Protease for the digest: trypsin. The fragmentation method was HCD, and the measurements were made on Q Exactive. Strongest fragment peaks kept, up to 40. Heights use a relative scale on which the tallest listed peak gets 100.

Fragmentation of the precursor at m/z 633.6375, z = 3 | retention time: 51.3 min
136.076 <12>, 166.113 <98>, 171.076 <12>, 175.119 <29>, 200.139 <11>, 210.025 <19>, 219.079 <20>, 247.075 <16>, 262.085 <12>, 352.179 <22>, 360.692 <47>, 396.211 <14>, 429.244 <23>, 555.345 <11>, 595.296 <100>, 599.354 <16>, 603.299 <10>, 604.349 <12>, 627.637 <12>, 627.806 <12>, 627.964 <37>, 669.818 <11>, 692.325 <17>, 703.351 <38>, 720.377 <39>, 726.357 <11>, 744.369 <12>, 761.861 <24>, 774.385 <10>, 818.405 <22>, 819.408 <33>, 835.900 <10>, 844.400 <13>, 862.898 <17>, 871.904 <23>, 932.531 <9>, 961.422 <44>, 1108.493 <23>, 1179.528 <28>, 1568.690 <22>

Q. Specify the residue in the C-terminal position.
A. Arginine (R)

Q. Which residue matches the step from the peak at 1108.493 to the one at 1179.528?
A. A residue mass of 71.037, that of alanine (A), matches the observed gap of 71.035.

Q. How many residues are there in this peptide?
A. Length: 15 residues.

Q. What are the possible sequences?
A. DMIREVC(+57.02)GFAPYERR
Match probability: 0.99

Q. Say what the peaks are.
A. 136.08 [imm Y], 166.11 [y2²⁺], 175.12 [y1], 219.08 [a2], 247.08 [b2], 352.18 [y5-NH3²⁺], 360.69 [y5²⁺], 396.21 [y6²⁺], 595.30 [y14³⁺], 627.64 [precursor-H2O³⁺], 627.81 [y10²⁺], 627.96 [precursor-NH3³⁺], 692.33 [y11²⁺], 703.35 [y5-NH3], 720.38 [y5], 726.36 [b6-H2O], 744.37 [b6], 761.86 [y12-NH3²⁺], 774.39 [y6-NH3], 818.41 [y13-NH3²⁺], 862.90 [b14²⁺], 961.42 [b8], 1108.49 [b9], 1179.53 [b10], 1568.69 [b13]